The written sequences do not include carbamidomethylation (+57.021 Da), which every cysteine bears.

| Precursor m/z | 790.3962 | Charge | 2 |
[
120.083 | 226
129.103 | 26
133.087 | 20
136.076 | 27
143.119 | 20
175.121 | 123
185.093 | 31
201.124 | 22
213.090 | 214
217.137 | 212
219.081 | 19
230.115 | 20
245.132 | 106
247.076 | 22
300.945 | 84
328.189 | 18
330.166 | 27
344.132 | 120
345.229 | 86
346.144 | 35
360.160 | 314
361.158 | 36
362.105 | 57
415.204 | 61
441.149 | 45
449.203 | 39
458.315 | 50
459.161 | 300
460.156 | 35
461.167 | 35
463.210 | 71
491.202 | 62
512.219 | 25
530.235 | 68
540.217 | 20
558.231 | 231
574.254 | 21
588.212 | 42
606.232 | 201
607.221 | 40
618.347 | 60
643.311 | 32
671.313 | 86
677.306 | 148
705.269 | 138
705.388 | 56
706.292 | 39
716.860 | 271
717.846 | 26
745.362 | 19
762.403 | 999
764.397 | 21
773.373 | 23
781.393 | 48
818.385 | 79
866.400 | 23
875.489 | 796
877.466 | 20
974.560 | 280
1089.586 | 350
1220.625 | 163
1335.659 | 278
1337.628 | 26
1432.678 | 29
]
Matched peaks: 175.121 = y1 +R; 345.229 = y3 +GI; 458.315 = y4 +L; 618.347 = y5 +C; 705.388 = y6 +S; 762.403 = y7 +G; 875.489 = y8 +I; 974.560 = y9 +V; 1089.586 = y10 +D; 1220.625 = y11 +M; 1335.659 = y12 +D; 716.860 = y13++ +P; 245.132 = b2 +FP; 360.160 = b3 +D; 491.202 = b4 +M; 606.232 = b5 +D; 818.385 = b7 +VI; 217.137 = a2; 463.210 = a4; 781.393 = precursor-H2O++; 185.093 = int(PD-CO); 213.090 = int(PD); 219.081 = int(DM-CO); 247.076 = int(DM); 328.189 = int(DVI); 344.132 = int(PDM); 361.158 = int(SCL); 362.105 = int(DMD); 459.161 = int(PDMD); 558.231 = int(PDMDV); 671.313 = int(PDMDVI); 120.083 = immonium F
Peptide: FPDMDVIGSCLGIR - high
Calculated monoisotopic mass: 1578.7534 Da
Error: +15.4 ppm
Protein: Cyclic-di-AMP phosphodiesterase (cdnD, A0A1D2KFL5)
Precursor neutral mass: 1578.778 Da
Residues whose order the peaks leave open: G12-I13

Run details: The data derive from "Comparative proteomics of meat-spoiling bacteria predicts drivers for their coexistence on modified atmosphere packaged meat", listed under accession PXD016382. Peptides were produced with trypsin as the protease. Setup: Q Exactive HF-X, HCD.